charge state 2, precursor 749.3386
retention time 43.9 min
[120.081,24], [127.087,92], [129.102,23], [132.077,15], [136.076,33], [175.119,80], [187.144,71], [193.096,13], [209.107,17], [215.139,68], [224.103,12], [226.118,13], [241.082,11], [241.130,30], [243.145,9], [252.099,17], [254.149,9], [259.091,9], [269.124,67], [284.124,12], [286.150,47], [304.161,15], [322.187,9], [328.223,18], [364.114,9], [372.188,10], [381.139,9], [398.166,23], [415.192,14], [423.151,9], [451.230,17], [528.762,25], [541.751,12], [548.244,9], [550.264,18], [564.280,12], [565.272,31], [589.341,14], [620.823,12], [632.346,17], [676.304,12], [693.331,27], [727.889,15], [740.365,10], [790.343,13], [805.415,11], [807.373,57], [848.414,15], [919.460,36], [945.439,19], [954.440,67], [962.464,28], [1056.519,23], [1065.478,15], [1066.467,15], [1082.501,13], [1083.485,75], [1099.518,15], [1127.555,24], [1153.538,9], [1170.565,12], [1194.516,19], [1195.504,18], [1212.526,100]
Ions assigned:
175.119,y1 +R
304.161,y2 +E
451.230,y3 +F
565.272,y4 +N
693.331,y5 +Q
807.373,y6 +N
954.440,y7 +F
1083.485,y8 +E
1212.526,y9 +E
286.150,b2 +NK[+43.0058]
415.192,b3 +E
1194.516,b9
548.244,y4-NH3
676.304,y5-NH3
790.343,y6-NH3
1065.478,y8-H2O
1066.467,y8-NH3
1195.504,y9-NH3
269.124,b2-NH3
398.166,b3-NH3
241.082,internal EE-H2O
259.091,internal EE
120.081,imm. F
Putative IDs:
1. NK[+43.0058]EEFNQNFER: 85%
2. [+43.0058]-NKEEFNQNFER: 5%
The fragments leave the site open.
Modified residues: carbamylation on K2
Formula: C63H92N20O23
Share of listed intensity explained: 48%
Protein: Pyruvate carboxylase (PTSG_12562, F2UEH3)
Protein positions: 183-193

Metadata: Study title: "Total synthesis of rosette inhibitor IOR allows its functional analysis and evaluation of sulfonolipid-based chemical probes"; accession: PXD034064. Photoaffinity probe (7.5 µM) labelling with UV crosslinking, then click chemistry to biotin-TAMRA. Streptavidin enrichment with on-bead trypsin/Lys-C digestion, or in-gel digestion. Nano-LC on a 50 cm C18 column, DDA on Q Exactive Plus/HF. The digesting enzyme was trypsin.